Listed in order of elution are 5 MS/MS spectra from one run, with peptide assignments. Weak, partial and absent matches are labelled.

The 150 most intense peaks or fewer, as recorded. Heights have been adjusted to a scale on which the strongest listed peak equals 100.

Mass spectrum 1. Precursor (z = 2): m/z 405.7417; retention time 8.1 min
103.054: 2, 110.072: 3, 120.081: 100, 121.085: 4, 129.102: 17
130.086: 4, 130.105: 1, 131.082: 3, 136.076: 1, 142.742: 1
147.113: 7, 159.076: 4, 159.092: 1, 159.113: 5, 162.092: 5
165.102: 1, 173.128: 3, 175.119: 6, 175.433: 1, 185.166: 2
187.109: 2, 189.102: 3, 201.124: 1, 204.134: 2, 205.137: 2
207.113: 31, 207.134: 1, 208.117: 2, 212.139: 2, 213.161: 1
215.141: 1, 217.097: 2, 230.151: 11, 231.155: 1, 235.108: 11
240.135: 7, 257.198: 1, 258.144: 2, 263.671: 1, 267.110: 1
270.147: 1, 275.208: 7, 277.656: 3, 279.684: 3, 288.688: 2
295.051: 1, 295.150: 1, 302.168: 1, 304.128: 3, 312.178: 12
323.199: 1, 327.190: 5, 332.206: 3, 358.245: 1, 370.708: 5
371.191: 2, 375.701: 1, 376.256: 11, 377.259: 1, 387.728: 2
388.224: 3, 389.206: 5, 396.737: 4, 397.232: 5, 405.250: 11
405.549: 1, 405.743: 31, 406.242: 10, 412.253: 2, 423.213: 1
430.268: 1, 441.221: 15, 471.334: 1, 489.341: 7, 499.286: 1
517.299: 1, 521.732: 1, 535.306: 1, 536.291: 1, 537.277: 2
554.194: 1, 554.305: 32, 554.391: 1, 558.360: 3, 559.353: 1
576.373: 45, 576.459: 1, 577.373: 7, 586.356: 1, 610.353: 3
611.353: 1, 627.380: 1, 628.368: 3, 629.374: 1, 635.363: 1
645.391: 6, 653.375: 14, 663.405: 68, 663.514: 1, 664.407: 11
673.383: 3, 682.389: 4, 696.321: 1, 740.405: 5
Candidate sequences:
1) FSSLTKK (98%)
Peaks accounted for:
- imm F, 120.081
- imm F isotope, 121.085
- y1-H2O, 129.102
- y1-NH3, 130.086
- y1-H2O isotope, 130.105
- y1, 147.113
- int(SL-CO), 173.128
- int(SL), 201.124
- a2, 207.113
- a2 isotope, 208.117
- int(TK-H2O), 212.139
- int(LT), 215.141
- b2-H2O, 217.097
- int(TK), 230.151
- int(TK) isotope, 231.155
- b2, 235.108
- y2-H2O, 257.198
- y2, 275.208
- y5-H2O²⁺, 279.684
- y5²⁺, 288.688
- b3-H2O, 304.128
- y6-H2O²⁺, 323.199
- y6²⁺, 332.206
- y3-H2O, 358.245
- y3, 376.256
- y3 isotope, 377.259
- int(SSLT), 389.206
- precursor-H2O²⁺, 396.737
- precursor²⁺, 405.743
- precursor²⁺ isotope, 406.242
- int(SLTK), 430.268
- y4-H2O, 471.334
- y4, 489.341
- y5-H2O, 558.360
- y5, 576.373
- y5 isotope, 577.373
- y6-H2O, 645.391
- y6, 663.405
- y6 isotope, 664.407
Further peaks fit a co-eluting peptide: ASVLEHR [z=2] - b2 159.076, y1 175.119, b3 258.144, y2 312.178, y3 441.221, y4 554.305, y5 653.375, y6 740.405

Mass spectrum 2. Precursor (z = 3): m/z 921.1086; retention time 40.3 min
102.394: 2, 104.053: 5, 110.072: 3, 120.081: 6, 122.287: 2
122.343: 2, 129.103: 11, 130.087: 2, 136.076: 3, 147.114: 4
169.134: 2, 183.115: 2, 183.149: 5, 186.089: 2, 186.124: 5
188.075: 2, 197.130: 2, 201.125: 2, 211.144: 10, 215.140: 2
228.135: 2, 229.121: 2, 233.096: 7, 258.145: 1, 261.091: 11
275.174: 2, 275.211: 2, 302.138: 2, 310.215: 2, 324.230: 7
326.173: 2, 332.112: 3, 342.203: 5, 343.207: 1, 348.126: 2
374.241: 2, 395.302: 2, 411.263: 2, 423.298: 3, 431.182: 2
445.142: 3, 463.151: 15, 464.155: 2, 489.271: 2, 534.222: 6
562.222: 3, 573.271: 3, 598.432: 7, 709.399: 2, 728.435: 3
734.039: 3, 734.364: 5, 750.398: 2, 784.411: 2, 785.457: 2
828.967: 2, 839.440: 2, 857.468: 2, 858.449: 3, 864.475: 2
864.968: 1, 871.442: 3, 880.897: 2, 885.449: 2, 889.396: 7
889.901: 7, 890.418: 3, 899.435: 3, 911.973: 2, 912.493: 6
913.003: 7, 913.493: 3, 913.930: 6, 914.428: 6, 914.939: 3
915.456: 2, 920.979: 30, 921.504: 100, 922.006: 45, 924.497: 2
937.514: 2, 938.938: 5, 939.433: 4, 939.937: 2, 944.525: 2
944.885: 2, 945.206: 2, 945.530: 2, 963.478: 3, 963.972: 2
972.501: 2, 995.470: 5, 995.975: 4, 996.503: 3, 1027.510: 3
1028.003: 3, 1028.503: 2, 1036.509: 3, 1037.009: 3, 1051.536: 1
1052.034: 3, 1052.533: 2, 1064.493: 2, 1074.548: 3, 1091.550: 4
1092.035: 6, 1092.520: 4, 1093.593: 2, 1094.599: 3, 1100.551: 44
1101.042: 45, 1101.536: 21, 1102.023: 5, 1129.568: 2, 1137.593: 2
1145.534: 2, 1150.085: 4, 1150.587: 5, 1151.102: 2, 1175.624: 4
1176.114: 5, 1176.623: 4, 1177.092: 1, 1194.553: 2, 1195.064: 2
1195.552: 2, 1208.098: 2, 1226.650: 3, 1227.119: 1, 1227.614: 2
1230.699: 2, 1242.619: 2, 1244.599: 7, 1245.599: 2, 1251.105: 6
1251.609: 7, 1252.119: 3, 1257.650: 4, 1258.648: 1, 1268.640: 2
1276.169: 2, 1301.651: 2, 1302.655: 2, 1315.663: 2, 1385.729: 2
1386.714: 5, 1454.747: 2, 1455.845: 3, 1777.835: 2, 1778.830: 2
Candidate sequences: unidentified

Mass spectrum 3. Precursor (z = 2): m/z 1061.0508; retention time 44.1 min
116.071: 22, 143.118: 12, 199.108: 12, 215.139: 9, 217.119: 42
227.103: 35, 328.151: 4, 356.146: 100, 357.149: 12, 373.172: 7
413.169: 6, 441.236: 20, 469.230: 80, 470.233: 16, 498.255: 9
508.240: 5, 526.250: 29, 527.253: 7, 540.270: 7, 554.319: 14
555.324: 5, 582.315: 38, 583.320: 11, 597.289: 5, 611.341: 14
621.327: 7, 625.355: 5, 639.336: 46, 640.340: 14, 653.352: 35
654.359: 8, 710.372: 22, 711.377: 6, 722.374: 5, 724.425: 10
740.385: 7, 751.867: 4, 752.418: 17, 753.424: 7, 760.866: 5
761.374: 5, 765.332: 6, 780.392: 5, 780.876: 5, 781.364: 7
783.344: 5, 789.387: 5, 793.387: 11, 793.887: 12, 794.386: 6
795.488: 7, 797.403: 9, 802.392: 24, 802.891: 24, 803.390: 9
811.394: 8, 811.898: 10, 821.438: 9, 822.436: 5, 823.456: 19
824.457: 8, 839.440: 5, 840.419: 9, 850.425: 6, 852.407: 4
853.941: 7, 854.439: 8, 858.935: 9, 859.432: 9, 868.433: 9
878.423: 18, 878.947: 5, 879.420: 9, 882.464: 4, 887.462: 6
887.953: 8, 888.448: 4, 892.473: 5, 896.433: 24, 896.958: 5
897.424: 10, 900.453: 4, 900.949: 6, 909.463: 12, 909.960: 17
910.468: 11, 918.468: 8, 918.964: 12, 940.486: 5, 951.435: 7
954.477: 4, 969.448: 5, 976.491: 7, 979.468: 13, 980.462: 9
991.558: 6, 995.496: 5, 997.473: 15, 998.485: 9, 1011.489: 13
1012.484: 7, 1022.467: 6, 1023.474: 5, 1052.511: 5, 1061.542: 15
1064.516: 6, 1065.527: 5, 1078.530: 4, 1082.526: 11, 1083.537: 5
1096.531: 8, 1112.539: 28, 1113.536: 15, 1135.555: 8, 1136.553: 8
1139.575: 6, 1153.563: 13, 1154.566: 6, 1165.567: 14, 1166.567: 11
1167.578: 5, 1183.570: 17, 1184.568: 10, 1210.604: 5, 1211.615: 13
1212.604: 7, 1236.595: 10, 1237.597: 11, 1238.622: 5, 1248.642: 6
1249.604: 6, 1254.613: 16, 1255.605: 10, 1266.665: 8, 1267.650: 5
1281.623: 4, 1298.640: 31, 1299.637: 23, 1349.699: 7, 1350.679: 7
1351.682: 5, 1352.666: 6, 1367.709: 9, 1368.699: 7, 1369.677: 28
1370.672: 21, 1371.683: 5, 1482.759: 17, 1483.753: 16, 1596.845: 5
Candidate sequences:
1) GIPEEILASVTGNHNGTTITP (99%)
Peaks accounted for:
- y1, 116.071
- a2, 143.118
- y2-H2O, 199.108
- y2, 217.119
- int(PEE), 356.146
- int(PEE) isotope, 357.149
- int(IPEE), 469.230
- int(IPEE) isotope, 470.233
- a5, 498.255
- b5-H2O, 508.240
- b5, 526.250
- b5 isotope, 527.253
- int(PEEIL), 582.315
- int(PEEIL) isotope, 583.320
- a6, 611.341
- b6-H2O, 621.327
- b6, 639.336
- b6 isotope, 640.340
- int(PEEILA), 653.352
- int(PEEILA) isotope, 654.359
- a7, 724.425
- b7, 752.418
- b7 isotope, 753.424
- b8, 823.456
- b8 isotope, 824.457
- y8, 840.419
- y17-H2O²⁺, 853.941
- y17-NH3²⁺, 854.439
- b9-H2O, 892.473
- y18-H2O²⁺, 918.468
- y18-NH3²⁺, 918.964
- y9, 954.477
- b10-H2O, 991.558
- y10, 1011.489
- y10 isotope, 1012.484
- y11, 1112.539
- y11 isotope, 1113.536
- y12, 1211.615
- y13-NH3, 1281.623
- y13, 1298.640
- y13 isotope, 1299.637
- y14-NH3, 1352.666
- y14, 1369.677
- y14 isotope, 1370.672
- y14 2nd isotope, 1371.683
- y15, 1482.759
- y15 isotope, 1483.753

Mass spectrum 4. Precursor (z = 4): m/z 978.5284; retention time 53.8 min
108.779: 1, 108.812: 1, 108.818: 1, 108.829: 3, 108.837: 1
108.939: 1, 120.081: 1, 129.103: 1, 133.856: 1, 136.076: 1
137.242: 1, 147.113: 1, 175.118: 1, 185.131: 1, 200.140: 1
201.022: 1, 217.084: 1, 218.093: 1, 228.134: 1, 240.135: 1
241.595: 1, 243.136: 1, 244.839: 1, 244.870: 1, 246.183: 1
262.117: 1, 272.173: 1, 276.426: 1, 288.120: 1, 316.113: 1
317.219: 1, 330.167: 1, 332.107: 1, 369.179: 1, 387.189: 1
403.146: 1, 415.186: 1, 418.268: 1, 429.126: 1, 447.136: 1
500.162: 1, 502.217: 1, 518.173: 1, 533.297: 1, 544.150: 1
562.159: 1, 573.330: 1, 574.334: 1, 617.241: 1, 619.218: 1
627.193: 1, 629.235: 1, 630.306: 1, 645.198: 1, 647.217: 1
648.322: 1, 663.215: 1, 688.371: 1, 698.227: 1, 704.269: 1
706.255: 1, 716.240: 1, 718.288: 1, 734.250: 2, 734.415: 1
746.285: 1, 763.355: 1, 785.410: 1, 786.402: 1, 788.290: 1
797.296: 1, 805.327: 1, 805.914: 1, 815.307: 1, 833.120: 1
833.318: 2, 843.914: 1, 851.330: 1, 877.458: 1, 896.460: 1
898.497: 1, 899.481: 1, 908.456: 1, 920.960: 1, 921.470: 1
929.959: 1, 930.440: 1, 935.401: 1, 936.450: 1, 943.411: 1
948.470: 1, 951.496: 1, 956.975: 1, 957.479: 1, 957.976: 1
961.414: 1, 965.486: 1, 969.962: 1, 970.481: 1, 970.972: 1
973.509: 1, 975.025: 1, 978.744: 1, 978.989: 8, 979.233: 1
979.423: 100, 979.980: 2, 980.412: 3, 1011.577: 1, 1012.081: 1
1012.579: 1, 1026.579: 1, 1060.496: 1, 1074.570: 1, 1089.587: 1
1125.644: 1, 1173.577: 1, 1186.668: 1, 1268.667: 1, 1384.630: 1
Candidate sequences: no confident match

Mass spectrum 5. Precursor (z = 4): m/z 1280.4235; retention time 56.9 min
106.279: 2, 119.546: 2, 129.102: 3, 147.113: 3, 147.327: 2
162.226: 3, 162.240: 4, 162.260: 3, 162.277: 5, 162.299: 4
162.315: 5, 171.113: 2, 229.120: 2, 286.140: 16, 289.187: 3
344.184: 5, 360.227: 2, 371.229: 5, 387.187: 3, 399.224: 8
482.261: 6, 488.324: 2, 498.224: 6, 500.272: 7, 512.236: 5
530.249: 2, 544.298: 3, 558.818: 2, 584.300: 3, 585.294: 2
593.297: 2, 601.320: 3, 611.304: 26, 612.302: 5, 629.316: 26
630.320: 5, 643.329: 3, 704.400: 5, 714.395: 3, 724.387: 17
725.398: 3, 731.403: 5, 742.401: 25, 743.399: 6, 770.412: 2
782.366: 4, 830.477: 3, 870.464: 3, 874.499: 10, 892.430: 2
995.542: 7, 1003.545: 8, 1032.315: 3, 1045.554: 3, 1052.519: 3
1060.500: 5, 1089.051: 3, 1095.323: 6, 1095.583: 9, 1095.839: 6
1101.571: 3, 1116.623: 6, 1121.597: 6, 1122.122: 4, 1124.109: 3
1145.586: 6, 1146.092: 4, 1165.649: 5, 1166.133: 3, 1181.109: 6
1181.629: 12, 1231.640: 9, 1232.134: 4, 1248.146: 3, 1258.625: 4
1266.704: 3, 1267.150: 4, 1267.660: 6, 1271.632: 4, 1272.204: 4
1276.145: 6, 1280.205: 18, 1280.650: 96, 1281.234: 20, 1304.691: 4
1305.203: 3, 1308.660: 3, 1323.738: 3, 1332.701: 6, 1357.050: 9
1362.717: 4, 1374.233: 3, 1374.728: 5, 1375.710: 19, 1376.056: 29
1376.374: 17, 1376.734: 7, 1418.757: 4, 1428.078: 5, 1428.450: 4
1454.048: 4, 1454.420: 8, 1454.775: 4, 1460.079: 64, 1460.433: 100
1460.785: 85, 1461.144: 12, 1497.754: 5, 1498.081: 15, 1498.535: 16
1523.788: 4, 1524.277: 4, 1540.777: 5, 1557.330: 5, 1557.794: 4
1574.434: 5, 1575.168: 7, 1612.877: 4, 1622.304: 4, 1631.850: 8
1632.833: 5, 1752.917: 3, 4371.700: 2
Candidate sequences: none found

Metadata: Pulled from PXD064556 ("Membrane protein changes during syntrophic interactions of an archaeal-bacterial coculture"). The study covers Nitratidesulfovibrio vulgaris str. Hildenborough and Methanococcus maripaludis S2. Cleaved with trypsin. The spectra come from Orbitrap Exploris 480, and fragmentation was by HCD.